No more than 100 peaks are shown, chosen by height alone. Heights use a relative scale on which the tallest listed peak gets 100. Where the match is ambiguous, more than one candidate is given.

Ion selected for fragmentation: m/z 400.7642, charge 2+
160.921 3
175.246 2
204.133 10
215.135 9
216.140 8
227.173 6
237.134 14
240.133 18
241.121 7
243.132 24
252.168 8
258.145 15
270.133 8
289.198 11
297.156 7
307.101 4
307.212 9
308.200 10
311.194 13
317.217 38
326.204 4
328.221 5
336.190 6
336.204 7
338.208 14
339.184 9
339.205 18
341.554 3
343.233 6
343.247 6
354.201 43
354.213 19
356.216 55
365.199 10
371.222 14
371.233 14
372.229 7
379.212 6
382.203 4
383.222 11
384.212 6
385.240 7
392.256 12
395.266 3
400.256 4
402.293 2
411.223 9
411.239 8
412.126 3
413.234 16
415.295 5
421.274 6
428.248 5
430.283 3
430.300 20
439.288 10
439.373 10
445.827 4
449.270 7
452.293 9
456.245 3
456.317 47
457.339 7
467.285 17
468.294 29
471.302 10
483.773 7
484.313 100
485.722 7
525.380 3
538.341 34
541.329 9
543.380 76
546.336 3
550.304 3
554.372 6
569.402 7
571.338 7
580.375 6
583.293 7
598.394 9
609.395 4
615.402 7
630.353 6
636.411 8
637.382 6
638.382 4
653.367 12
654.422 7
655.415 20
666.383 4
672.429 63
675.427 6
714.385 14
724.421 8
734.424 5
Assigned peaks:
y2 204.13
b2-H2O 240.13
b2-NH3 241.12
internal EL 243.13
b2 258.15
y3 317.22
internal ELL-H2O 338.21
a3 343.23
b3-NH3 354.20
internal ELL 356.22
b3 371.23
precursor-NH3^2 392.26
y4 430.30
a4 456.32
b4-NH3 467.29
b4 484.31
y5 543.38
b5-NH3 580.38
b6-H2O 636.41
b6-NH3 637.38
b6-NH3 iso1 638.38
b6 654.42
y6-NH3 655.42
y6 672.43
Possible identities:
#1 KELLIGK	99%
Chemical formula: C37H69N9O10; Precursor mass error: -3.6 ppm; Explained intensity: 52%; Bonds covered: 6 of 6; Species: Caulobacter vibrioides; Observed mass: 799.514 Da

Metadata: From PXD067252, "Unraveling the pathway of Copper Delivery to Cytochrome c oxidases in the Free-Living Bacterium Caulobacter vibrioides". Species sampled: Caulobacter vibrioides NA1000. Conditions of this sample: strain: NA1000; material: whole cells. The proteins were cleaved with trypsin. Measured on timsTOF Pro.